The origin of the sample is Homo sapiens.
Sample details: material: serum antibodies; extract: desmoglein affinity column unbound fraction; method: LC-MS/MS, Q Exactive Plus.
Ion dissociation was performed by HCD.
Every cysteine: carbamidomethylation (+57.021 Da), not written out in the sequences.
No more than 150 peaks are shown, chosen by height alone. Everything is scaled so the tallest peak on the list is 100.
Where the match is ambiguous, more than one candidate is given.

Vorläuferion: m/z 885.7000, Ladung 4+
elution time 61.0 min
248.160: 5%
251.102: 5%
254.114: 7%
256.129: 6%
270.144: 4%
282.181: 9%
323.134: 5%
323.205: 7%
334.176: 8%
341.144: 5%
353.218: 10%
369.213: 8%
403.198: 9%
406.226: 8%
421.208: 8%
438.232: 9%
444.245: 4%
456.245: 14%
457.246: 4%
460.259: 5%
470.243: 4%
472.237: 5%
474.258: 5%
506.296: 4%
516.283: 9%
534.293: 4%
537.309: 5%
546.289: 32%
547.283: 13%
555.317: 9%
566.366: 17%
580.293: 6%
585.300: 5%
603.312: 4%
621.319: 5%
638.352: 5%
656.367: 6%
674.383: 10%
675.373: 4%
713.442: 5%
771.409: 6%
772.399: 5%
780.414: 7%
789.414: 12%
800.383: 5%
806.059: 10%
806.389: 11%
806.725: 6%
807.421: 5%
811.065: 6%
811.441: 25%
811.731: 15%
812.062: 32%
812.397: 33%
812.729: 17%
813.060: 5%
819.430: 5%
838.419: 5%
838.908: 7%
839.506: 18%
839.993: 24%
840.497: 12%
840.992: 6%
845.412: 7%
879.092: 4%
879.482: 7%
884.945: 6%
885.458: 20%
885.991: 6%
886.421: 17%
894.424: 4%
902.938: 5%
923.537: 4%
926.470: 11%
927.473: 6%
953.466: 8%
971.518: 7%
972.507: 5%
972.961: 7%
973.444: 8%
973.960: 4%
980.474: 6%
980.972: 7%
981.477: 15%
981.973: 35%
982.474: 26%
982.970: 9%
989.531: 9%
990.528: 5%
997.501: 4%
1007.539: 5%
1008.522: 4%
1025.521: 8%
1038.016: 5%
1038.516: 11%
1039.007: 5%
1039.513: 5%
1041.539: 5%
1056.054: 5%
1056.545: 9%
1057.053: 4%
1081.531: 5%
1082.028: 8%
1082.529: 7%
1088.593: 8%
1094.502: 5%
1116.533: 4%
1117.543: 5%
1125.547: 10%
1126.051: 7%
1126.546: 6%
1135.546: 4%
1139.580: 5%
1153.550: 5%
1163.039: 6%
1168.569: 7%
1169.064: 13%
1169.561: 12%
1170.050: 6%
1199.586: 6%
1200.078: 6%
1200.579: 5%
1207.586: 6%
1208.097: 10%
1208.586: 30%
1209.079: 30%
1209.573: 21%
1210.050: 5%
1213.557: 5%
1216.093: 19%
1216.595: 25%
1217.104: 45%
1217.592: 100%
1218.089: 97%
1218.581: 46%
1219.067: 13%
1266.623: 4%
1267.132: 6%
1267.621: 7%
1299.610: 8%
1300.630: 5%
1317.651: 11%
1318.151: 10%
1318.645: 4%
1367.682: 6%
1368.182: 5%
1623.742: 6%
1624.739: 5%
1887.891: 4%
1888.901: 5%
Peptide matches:
#1 GLYSLSSVVTVPSSSLGTQTYICNVN(deam)HKPSNTK | very likely, 95%
Precursor mass error: +2.7 ppm
Bond coverage: 23 of 32
Order taken from the database: G1-Y3, S7-V8, T20-I22, N24-V25, P29-N31, T32-K33
Matched peaks:
y_2	248.160
int YS	251.102
b_3	334.176
b_4-H2O	403.198
y_7(2+)	406.226
b_4	421.208
int PSSSL	472.237
a_5	506.296
b_5-H2O	516.283
b_5	534.293
y_5	546.289
b_6-H2O	603.312
b_6	621.319
y_6-H2O	656.367
y_6	674.383
b_8-H2O	789.414
b_8	807.421
y_7	811.441
y_22(3+)	812.062
y_22(3+)+i	812.397
y_22(3+)+2i	812.729
y_22(3+)+3i	813.060
y_14(2+)	838.908
y_15-NH3(2+)	894.424
y_15(2+)	902.938
y_8	926.470
y_8+i	927.473
y_16(2+)	953.466
y_17-H2O(2+)	972.961
y_17(2+)	981.973
y_17(2+)+i	982.474
y_17(2+)+2i	982.970
b_10-H2O	989.531
b_10-H2O+i	990.528
b_10	1007.539
y_9-NH3	1008.522
y_18(2+)	1038.516
y_19(2+)	1082.028
y_19(2+)+i	1082.529
b_11-H2O	1088.593
y_20-H2O(2+)	1116.533
y_20(2+)	1125.547
y_20(2+)+i	1126.051
y_20(2+)+2i	1126.546
y_10	1139.580
y_21(2+)	1169.064
y_21(2+)+i	1169.561
y_22-H2O(2+)	1208.586
y_22-H2O(2+)+i	1209.079
y_22-H2O(2+)+2i	1209.573
y_22(2+)	1217.592
y_22(2+)+i	1218.089
y_22(2+)+2i	1218.581
y_11	1299.610
y_24(2+)	1317.651
y_24(2+)+i	1318.151
y_24(2+)+2i	1318.645
y_16-H2O	1887.891
y_16-H2O+i	1888.901